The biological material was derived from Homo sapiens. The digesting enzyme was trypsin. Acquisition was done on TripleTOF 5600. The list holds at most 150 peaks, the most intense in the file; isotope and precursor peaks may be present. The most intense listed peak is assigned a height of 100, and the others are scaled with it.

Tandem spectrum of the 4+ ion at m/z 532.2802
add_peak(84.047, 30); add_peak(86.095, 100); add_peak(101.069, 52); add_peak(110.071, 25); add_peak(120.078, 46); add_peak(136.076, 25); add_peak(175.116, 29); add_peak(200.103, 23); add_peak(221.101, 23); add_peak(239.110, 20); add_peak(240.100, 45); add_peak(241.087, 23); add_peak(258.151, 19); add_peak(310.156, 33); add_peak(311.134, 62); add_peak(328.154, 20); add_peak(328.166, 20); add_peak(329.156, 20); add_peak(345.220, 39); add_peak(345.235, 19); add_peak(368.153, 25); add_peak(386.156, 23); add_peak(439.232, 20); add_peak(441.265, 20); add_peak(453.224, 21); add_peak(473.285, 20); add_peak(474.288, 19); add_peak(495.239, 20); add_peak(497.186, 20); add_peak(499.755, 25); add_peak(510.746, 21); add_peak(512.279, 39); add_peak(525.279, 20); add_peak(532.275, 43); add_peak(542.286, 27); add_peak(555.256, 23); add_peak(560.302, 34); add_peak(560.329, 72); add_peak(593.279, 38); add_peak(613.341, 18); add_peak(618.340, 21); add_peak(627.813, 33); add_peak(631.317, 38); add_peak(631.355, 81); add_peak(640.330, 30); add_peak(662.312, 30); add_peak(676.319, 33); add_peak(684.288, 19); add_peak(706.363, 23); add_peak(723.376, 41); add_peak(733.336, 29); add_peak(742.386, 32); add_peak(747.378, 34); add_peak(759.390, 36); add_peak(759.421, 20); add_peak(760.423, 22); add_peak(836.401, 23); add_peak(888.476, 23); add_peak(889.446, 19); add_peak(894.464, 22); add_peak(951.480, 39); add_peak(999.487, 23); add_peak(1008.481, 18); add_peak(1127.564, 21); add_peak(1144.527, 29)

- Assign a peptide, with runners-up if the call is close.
  1. QAQLAQTLQQQEQASQGLR (99%)

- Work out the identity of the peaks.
  immonium L/I (86.10), a1 (101.07), y1 (175.12), b2 (200.10), b3-H2O (310.16), b3-NH3 (311.13), b3 (328.17), y3 (345.22), y4 (473.29), y9-H2O++ (499.76), b5 (512.28), parent++++ (532.28), y6-H2O (613.34), y11-H2O++ (627.81), y6 (631.36), b6 (640.33), b7-H2O (723.38), y7-NH3 (742.39), y7 (759.42), y9-NH3 (999.49), y10-NH3 (1127.56)